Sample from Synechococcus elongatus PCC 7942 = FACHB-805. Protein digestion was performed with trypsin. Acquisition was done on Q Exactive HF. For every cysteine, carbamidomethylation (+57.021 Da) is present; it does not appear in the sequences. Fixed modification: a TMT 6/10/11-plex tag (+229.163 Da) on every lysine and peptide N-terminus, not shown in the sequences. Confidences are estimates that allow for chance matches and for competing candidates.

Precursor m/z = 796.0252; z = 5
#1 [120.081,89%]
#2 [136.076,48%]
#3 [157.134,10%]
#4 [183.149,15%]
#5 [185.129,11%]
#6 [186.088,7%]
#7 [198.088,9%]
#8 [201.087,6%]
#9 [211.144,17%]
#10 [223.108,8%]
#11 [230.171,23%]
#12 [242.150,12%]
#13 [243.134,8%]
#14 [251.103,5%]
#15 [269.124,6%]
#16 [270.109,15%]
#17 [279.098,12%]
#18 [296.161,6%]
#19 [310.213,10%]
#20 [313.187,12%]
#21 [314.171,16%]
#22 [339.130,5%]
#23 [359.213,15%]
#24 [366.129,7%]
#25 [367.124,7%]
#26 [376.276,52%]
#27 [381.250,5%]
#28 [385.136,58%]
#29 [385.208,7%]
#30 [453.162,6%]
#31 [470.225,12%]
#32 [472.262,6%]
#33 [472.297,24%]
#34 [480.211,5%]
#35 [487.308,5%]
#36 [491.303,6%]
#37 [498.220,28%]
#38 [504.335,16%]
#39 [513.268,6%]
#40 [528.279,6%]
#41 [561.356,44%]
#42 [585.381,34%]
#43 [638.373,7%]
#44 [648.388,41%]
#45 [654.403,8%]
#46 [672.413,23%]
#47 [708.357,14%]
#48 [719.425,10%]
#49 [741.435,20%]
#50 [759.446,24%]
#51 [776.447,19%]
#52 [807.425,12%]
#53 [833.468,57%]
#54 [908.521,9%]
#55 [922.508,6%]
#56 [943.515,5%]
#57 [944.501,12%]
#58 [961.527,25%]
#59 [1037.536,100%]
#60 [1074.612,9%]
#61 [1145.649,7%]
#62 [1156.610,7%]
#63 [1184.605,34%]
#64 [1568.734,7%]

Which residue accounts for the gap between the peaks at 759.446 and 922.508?
The gap comes to 163.062. The residue that fits is tyrosine (Y), residue mass 163.063.

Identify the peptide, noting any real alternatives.
ELLSSYDFPGDDIPIVAGSALQALEAIQGGASGQK
Estimated probability: 0.99

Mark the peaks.
376.276  y1
504.335  y2
561.356  y3
648.388  y4
719.425  y5
776.447  y6
833.468  y7
961.527  y8
1074.612  y9
1145.649  y10
359.213  b1
472.297  b2
585.381  b3
672.413  b4
759.446  b5
922.508  b6
1037.536  b7
1184.605  b8
1568.734  b12
487.308  y2-NH3
943.515  y8-H2O
944.501  y8-NH3
472.262  y8-H2O++
654.403  b4-H2O
741.435  b5-H2O
1156.610  a8
157.134  internal AL-CO
183.149  internal IP-CO
185.129  internal AL
186.088  internal QG
201.087  internal EA
211.144  internal IP
223.108  internal SY-CO
242.150  internal LQ
243.134  internal LE
251.103  internal SY
270.109  internal PGD
279.098  internal YD
296.161  internal ALE-H2O
310.213  internal PIV
313.187  internal ALQ
314.171  internal ALE
366.129  internal SYD
381.250  internal PIVA
385.136  internal PGDD
385.208  internal ALEA
453.162  internal SSYD
498.220  internal PGDDI
120.081  imm F
136.076  imm Y
230.171  cleaved tag